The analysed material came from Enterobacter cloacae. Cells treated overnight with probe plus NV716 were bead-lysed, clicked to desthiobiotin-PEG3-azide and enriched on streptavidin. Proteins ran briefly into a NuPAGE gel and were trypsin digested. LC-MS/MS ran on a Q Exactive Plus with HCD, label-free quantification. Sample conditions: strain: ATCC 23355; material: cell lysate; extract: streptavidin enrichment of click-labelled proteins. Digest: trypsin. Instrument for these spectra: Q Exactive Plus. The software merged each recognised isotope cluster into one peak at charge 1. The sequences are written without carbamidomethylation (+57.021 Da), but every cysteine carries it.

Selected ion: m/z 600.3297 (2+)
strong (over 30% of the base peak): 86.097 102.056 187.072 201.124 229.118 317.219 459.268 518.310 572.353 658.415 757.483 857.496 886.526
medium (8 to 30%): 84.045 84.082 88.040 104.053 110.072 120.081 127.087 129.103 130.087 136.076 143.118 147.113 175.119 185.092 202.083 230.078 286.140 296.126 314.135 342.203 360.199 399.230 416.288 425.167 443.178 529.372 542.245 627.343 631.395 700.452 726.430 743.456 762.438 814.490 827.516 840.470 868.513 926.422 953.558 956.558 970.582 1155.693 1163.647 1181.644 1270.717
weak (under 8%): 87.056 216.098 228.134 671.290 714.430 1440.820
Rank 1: [+27.9949]-VGEEVEIVGIK
Confidence: very likely
PTMs: formylation on the N-terminus
Error: +0.3 ppm
Explained intensity: 42%
Bonds covered: 8 of 10
Precursor neutral mass: 1198.645 Da
Residues whose order the peaks leave open: V1-G2, G9-I10
Assignments: 84.045 is imm E-H2O, 84.082 is imm K-NH3, 86.097 is imm L/I, 102.056 is imm E, 129.103 is y1-H2O, 130.087 is y1-NH3, 147.113 is y1, 185.092 is b2, 286.140 is a3, 296.126 is b3-H2O, 314.135 is b3, 317.219 is y3, 342.203 is internal VEI, 416.288 is y4, 425.167 is b4-H2O, 443.178 is b4, 529.372 is y5, 542.245 is b5, 658.415 is y6, 671.290 is b6, 757.483 is y7, 868.513 is y8-H2O, 886.526 is y8